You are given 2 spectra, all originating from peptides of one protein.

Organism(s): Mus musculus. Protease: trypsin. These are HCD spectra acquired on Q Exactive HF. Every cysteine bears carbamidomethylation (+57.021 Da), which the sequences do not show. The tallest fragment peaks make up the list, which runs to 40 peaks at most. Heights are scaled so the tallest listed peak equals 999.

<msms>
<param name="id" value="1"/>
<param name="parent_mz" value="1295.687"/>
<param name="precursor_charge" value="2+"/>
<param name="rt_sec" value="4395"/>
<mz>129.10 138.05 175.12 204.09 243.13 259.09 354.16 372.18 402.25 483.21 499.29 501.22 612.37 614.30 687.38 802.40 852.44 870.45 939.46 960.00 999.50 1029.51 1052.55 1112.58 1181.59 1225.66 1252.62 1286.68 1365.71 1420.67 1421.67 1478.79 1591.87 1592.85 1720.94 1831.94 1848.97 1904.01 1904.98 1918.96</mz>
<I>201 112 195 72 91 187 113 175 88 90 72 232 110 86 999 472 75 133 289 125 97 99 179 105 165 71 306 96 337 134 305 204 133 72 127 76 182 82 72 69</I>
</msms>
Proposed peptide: EIEELKQELILAEIHN[Deamidated]GVEQVR - 0.99
Labelled peaks:
175.12 y_1
243.13 b_2
259.09 internal EE
354.16 b_3-H2O
372.18 b_3
402.25 y_3
483.21 b_4-H2O
499.29 internal ELKQ
501.22 b_4
614.30 b_5
687.38 y_6
802.40 y_7
852.44 b_7-H2O
870.45 b_7
939.46 y_8
999.50 b_8
1052.55 y_9
1112.58 b_9
1181.59 y_10
1225.66 b_10
1252.62 y_11
1286.68 precursor-H2O²⁺
1365.71 y_12
1478.79 y_13
1591.87 y_14
1831.94 y_16-NH3
1848.97 y_16
1904.01 b_16

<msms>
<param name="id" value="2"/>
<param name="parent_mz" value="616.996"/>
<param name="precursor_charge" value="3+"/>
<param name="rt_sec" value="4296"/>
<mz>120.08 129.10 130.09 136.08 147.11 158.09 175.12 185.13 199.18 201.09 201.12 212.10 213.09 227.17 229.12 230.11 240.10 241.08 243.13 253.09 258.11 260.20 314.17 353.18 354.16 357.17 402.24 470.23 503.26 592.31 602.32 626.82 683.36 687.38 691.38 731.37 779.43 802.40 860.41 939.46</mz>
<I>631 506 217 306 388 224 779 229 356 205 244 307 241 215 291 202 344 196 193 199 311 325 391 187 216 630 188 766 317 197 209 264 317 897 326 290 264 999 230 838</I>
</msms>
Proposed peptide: QELILAEIHN[Deamidated]GVEQVR - 0.99
Labelled peaks:
158.09 y_1-NH3
175.12 y_1
185.13 internal LA
199.18 internal LI-CO
201.09 internal AE
201.12 internal VE-CO
227.17 internal LI
229.12 internal VE
230.11 a_2
240.10 b_2-H2O
241.08 b_2-NH3
243.13 internal EL
253.09 internal HN[Deamidated]
258.11 b_2
314.17 internal LAE
353.18 b_3-H2O
354.16 b_3-NH3
357.17 internal VEQ
402.24 y_3
470.23 y_8²⁺
626.82 y_11²⁺
683.36 y_12²⁺
687.38 y_6
779.43 b_7-H2O
802.40 y_7
939.46 y_8

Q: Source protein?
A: Aminoacyl tRNA synthase complex-interacting multifunctional protein 1 (Aimp1, P31230).

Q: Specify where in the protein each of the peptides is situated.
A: EIEELKQELILAEIHNGVEQVR (58-79), QELILAEIHNGVEQVR (64-79).

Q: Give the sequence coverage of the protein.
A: 7% (22 of 310 residues).